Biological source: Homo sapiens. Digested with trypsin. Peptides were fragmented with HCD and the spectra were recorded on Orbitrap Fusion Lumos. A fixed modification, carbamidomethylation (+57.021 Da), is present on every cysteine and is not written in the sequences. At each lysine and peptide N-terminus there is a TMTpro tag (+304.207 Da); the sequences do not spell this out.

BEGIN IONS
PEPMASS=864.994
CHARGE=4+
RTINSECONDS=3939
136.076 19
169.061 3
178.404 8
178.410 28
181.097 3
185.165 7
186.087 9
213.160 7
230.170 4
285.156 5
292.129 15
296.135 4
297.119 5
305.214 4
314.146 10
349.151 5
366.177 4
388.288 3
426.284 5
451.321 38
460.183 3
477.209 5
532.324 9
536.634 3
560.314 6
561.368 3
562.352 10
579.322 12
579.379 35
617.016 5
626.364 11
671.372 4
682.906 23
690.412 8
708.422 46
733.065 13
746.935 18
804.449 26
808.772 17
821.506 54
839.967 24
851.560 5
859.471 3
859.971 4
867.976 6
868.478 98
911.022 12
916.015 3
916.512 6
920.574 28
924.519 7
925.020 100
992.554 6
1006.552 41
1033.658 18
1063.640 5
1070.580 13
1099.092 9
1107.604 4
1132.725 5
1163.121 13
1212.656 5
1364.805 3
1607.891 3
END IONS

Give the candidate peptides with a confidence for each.
NKPDSTIQDAGLYQGQVLVIEQK
Match confidence: 99%

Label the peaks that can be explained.
136.08 [imm. Y]; 185.17 [VL-CO internal]; 186.09 [QG internal]; 213.16 [VL internal]; 285.16 [GQV internal]; 292.13 [YQ internal]; 305.21 [cleaved tag]; 314.15 [QGQ internal]; 349.15 [YQG internal]; 426.28 [b2++]; 451.32 [y1+]; 477.21 [YQGQ internal]; 532.32 [b4++]; 561.37 [y2-H2O+]; 562.35 [y2-NH3+]; 579.38 [y2+]; 626.36 [b6++]; 682.91 [b7++]; 690.41 [y3-H2O+]; 708.42 [y3+]; 746.94 [b8++]; 804.45 [b9++]; 821.51 [y4+]; 839.97 [b10++]; 851.56 [b2+]; 859.47 [b11-H2O++]; 859.97 [b11-NH3++]; 868.48 [b11++]; 916.02 [b12-H2O++]; 916.51 [b12-NH3++]; 920.57 [y5+]; 925.02 [b12++]; 1006.55 [b13++]; 1033.66 [y6+]; 1063.64 [b4+]; 1070.58 [b14++]; 1099.09 [b15++]; 1132.73 [y7+]; 1163.12 [b16++]; 1212.66 [b17++]; 1364.81 [b7+]; 1607.89 [b9+]

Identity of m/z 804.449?
mz=804.449; ion=b9++; description=the first 9 residues (NKPDSTIQD), charge 2+

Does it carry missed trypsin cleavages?
The peptide contains none.

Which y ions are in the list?
y1, y2, y3, y4, y5, y6 and y7.

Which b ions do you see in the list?
b2, b4, b6, b7, b8, b9, b10, b11, b12, b13, b14, b15, b16 and b17.